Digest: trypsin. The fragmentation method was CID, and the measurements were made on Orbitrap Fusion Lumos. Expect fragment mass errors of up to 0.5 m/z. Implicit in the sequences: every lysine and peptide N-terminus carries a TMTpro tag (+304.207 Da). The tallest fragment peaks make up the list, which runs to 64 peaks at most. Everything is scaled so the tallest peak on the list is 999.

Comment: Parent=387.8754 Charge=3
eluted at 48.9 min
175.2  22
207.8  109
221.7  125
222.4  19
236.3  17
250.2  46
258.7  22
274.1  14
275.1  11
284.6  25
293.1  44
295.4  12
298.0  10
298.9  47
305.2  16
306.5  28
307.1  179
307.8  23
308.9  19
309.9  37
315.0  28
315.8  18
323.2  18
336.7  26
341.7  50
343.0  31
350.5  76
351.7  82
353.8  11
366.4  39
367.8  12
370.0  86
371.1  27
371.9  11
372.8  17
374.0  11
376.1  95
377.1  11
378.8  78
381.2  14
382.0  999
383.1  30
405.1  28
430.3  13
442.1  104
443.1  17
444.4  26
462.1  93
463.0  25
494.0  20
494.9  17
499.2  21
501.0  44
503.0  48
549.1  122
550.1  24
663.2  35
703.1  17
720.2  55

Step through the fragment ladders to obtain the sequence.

Precursor m/z 387.8754 at 3+ works out to 1160.604 Da neutral mass.

From the C-terminus, the y series, with water plus one proton (19.018) as its origin:
y(n) 405.1: +386.1 = an open gap
y(n) 462.1: +57.0 = G
y(n) 549.1: +87.0 = S
y(n) 663.2: +114.1 = N
y(n) 720.2: +57.0 = G
Beyond the last y ion, up to the whole peptide (MH+): 441.4 = H with the terminal +304.21

b series, N-terminal end first, starting from the mass of a proton (1.007):
b1 442.1: +441.1 = H with the terminal +304.21
b2 499.2: +57.1 = G

That gives HGNSG(386.1 Da); these steps do not settle the rest.

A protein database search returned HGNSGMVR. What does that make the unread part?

Gap 386.1 -> MVR (386.210)
Peptide mass: 1160.605 Da (calculated).

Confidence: high
Assigned peaks: 221.7 [b1++] | 307.1 [b3++] | 350.5 [b4++] | 351.7 [y7-H2O++] | 370.0 [b5-H2O++] | 382.0 [p-H2O+++] | 405.1 [y3] | 442.1 [b1] | 443.1 [b1 13C] | 462.1 [y4] | 463.0 [y4 13C] | 499.2 [b2] | 549.1 [y5] | 550.1 [y5 13C] | 663.2 [y6] | 720.2 [y7]